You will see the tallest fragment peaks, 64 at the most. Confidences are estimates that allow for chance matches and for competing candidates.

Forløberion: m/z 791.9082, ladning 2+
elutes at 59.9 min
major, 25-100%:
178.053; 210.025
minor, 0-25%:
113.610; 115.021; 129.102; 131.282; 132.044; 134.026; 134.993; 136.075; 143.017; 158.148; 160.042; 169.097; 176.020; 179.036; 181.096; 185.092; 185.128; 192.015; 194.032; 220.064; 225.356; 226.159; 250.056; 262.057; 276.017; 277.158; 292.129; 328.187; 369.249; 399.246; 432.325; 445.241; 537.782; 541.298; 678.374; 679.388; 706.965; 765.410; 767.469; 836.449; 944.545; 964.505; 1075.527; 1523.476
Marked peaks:
mz,ion
185.128,y1
369.249,y3
678.374,y6
765.410,y7
836.449,y8
964.505,y9
328.187,b3
1075.527,y10-NH3
537.782,y10-H2O^2
136.075,Imm-Y
Peptide matches:
#1 VDLYQQASPPDALR[+10.0083], 0.99
Modifications: a heavy SILAC label on R14 | Formula: C63[13C]6H109N15[15N]4O23 | Monoisotopic mass: 1581.8026 Da | Precursor mass error: -0.5 ppm | Explained intensity: 26% | Bonds covered: 7 of 13 | From protein: Protein PRRC2A (PRRC2A, P48634) | Residues: 2106-2119

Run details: The sample derives from Homo sapiens. The proteins were cleaved with trypsin. The instrument in this experiment was Q Exactive.